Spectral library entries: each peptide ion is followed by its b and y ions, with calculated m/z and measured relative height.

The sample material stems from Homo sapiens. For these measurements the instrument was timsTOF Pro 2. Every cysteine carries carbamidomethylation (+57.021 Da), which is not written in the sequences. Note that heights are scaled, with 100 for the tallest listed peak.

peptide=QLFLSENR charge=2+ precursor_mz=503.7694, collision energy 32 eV
289.162[51] <y2>, 418.204[48] <y3>,
505.237[88] <y4>, 618.321[100] <y5>,
765.389[38] <y6>, 878.473[20] <y7>

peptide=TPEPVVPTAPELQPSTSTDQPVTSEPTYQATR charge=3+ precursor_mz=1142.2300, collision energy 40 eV
276.167[65] <y2>, 623.340[81] <b6>,
675.338[100] <y12++>, 821.440[63] <b8>,
836.426[44] <y7>, 892.477[26] <b9>,
965.469[64] <y8>, 1033.487[26] <y19++>,
1118.573[38] <b11>, 1153.548[44] <y10>,
1231.657[91] <b12>, 1349.670[22] <y12>,
1359.715[41] <b13>

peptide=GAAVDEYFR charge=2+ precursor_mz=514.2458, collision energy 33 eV
299.171[28] <b4>, 322.187[35] <y2>,
485.251[55] <y3>, 614.293[44] <y4>,
729.320[100] <y5>, 828.389[35] <y6>,
899.426[35] <y7>

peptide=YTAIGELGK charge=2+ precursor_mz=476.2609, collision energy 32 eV
317.218[25] <y3>, 446.261[100] <y4>,
503.282[48] <y5>, 616.366[23] <y6>,
687.404[36] <y7>, 788.451[58] <y8>

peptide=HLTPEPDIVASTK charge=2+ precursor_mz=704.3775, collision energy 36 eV
251.150[100] <b2>, 352.198[53] <b3>,
406.230[68] <y4>, 505.298[28] <y5>,
578.293[53] <b5>, 830.462[56] <y8>,
903.457[42] <b8>, 959.504[8] <y9>,
1056.557[39] <y10>, 1157.605[50] <y11>,
1160.595[26] <b11>, 1270.689[78] <y12>

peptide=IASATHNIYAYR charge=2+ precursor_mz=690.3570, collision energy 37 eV
272.160[87] <b3>, 409.219[27] <y3>,
572.283[53] <y4>, 685.367[68] <y5>,
695.347[59] <b7>, 799.410[100] <y6>,
936.469[27] <y7>, 1037.516[54] <y8>,
1042.532[63] <b10>, 1195.585[31] <y10>,
1266.623[55] <y11>

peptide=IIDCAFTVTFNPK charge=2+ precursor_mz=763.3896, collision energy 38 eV
342.202[63] <b3>, 358.208[79] <y3>,
502.233[41] <b4>, 573.270[76] <b5>,
606.325[52] <y5>, 705.393[50] <y6>,
720.339[63] <b6>, 806.441[100] <y7>,
821.386[47] <b7>, 953.509[30] <y8>,
1024.546[43] <y9>, 1184.577[9] <y10>,
1299.604[35] <y11>

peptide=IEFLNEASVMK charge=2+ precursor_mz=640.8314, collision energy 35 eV
243.134[34] <b2>, 390.202[69] <b3>,
464.254[95] <y4>, 617.329[42] <b5>,
664.333[100] <y6>, 778.376[66] <y7>,
891.460[91] <y8>, 1038.529[67] <y9>,
1167.571[53] <y10>

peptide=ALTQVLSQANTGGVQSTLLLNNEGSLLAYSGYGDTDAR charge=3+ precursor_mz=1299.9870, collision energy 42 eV
513.303[7] <b5>, 577.258[25] <y5>,
626.387[8] <b6>, 634.279[61] <y6>,
713.419[30] <b7>, 797.342[21] <y7>,
841.478[17] <b8>, 854.364[42] <y8>,
912.515[24] <b9>, 941.396[37] <y9>,
951.927[100] <y18++>, 1008.469[33] <y19++>,
1026.558[32] <b10>, 1104.459[58] <y10>,
1121.553[52] <y21++>, 1175.496[43] <y11>,
1215.593[48] <y23++>, 1241.648[62] <b13>,
1279.622[19] <y24++>, 1288.580[44] <y12>,
1401.664[22] <y13>, 1488.697[7] <y14>,
1493.723[26] <y29++>, 1529.242[25] <y30++>,
1545.718[47] <y15>

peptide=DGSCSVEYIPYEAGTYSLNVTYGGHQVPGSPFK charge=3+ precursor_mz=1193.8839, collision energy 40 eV
420.118[62] <b4>, 606.219[97] <b6>,
632.340[100] <y6>, 735.261[53] <b7>,
859.467[53] <y8>, 898.325[20] <b8>,
996.526[66] <y9>, 1011.409[50] <b9>,
1090.542[71] <y21++>, 1285.122[79] <y24++>,
1341.664[57] <y25++>, 1487.717[45] <y27++>

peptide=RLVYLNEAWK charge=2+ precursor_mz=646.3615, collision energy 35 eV
333.192[100] <y2>, 404.229[71] <y3>,
532.324[77] <b4>, 645.408[80] <b5>,
647.315[63] <y5>, 759.451[60] <b6>,
888.494[39] <b7>, 959.531[37] <b8>,
1022.531[44] <y8>, 1145.610[13] <b9>

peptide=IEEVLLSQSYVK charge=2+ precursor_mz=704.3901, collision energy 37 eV
496.277[91] <y4>, 711.367[100] <y6>,
824.451[60] <y7>, 937.535[88] <y8>,
1165.646[77] <y10>, 1294.689[74] <y11>